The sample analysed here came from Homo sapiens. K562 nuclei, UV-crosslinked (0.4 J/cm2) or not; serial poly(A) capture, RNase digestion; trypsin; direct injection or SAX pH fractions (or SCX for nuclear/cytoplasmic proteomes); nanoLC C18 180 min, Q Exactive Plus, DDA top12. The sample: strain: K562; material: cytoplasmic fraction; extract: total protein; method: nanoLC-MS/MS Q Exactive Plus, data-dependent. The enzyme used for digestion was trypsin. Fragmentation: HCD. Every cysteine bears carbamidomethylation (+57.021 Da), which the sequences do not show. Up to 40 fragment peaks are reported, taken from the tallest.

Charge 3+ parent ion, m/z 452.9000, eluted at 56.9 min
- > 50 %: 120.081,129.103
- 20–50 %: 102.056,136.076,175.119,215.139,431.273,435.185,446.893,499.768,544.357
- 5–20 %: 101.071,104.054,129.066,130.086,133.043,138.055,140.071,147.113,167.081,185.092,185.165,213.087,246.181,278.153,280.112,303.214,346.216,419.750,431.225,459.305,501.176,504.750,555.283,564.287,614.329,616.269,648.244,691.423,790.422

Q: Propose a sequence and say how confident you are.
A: QTECFFLQKR
Confidence: probable

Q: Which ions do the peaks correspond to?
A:
ion	m/z
y_1	175.119
y_2	303.214
y_3	431.273
y_4	544.357
y_5	691.423
y_5^2+	346.216
y_6^2+	419.750
y_7^2+	499.768
y_8^2+	564.287
y_8-18^2+	555.283
b_2-17	213.087
b_4-18	501.176
b_5-18	648.244
a_1	101.071
prec-18^3+	446.893
Imm-E	102.056
Imm-F	120.081
Imm-C(cam)	133.043

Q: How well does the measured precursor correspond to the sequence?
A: A theoretical m/z of 452.8958 puts the error at +9.2 ppm.

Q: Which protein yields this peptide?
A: Mediator of RNA polymerase II transcription subunit 28 (MED28, Q9H204), residues 90 to 99.

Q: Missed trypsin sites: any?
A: 1; cleavage was missed after K9.